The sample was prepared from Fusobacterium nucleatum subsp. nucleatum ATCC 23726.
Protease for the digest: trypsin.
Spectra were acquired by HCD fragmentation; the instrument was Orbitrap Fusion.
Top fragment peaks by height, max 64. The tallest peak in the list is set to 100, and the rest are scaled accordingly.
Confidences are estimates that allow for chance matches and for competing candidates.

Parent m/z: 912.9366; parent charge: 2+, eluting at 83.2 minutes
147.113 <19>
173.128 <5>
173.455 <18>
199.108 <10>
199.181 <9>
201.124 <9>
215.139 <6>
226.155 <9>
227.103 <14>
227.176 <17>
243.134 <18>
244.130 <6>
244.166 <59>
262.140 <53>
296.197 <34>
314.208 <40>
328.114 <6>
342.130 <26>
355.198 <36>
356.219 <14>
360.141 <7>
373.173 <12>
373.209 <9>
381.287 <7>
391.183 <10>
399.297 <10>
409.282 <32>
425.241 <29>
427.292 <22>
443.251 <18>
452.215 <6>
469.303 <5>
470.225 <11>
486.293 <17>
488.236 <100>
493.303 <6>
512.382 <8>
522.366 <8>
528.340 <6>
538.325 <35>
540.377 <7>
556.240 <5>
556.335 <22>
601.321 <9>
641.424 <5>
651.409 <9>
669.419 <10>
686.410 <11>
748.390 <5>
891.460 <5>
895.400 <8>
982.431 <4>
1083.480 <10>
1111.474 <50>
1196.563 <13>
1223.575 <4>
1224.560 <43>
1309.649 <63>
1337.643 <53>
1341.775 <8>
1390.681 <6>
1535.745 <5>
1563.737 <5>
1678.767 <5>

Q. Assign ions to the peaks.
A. 147.11 y1 +K, 262.14 y2 +D, 391.18 y3 +E, 488.24 y4 +P, 601.32 y5 +L, 895.40 b7, 982.43 b8 +S, 1111.47 b9 +E, 556.24 b9++, 1224.56 b10 +L, 1337.64 b11 +L, 1563.74 b13 +PE, 1678.77 b14 +D, 244.13 y2-H2O, 373.17 y3-H2O, 470.23 y4-H2O, 1083.48 a9, 1196.56 a10, 1309.65 a11, 1535.75 a13, 342.13 PED internal, 356.22 ELL internal, 443.25 SELL internal

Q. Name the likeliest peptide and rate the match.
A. MSIDRYESELLPEDK (secure, 99%)

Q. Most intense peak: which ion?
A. m/z 488.236 corresponds to y4, i.e. the last 4 residues (PEDK), charge 1+.

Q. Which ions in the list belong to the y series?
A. y1, y2, y3, y4 and y5.

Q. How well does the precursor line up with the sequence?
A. Calculated m/z: 912.9378; error: -1.4 ppm.